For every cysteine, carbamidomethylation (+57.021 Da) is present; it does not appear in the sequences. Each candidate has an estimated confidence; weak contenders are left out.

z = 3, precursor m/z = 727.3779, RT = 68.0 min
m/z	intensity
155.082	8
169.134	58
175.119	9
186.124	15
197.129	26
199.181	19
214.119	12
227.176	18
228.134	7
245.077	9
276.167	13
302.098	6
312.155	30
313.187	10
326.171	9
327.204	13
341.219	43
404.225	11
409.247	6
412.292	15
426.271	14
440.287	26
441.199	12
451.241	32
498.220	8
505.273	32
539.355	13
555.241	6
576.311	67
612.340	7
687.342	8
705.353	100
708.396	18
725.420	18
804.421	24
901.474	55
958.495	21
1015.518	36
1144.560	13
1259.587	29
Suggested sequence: ILNVVGEPVDEGGPVEATQTR (confidence 99%)
Modifications: none; Formula: C93H154N26O34; Calculated mass: 2179.1121 Da; Mass error: -0.1 ppm; Matched intensity: 99%; Backbone bonds with an ion: 17 of 20; From protein: ATP synthase subunit beta (atpD, A1B8P0); Location: 89-109; Species: Paracoccus denitrificans; Residues whose order the peaks leave open: G6-E7, P8-V9
Fragment matches: 705.353 (y6), 576.311 (y5), 169.134 (int. PV-CO), 901.474 (y8), 341.219 (b3), 1015.518 (y10), 505.273 (y4), 451.241 (y8²⁺), 312.155 (int. PVD), 1259.587 (y12), 440.287 (b4), 197.129 (int. PV), 804.421 (y7), 958.495 (y9), 199.181 (a2), 227.176 (b2), 708.396 (b7-NH3), 725.420 (b7), 412.292 (a4), 186.124 (int. NV-CO), 426.271 (int. LNVV), 539.355 (b5), 327.204 (int. LNV), 1144.560 (y11), 276.167 (y2), 441.199 (int. EPVD), 214.119 (int. NV), 404.225 (y3), 313.187 (int. NVV), 326.171 (int. EPV), 175.119 (y1), 245.077 (int. DE), 687.342 (y6-H2O), 155.082 (int. GP), 498.220 (int. PVDEG), 228.134 (int. LN), 555.241 (int. PVDEGG), 302.098 (int. DEG)

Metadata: The sample derives from Paracoccus denitrificans PD1222. Sample conditions: strain: PD1222; material: cells; time: mid-exponential phase; extract: SDS lysate, tryptic peptides (SP3). The protease here was trypsin. Acquisition instrument: Q Exactive.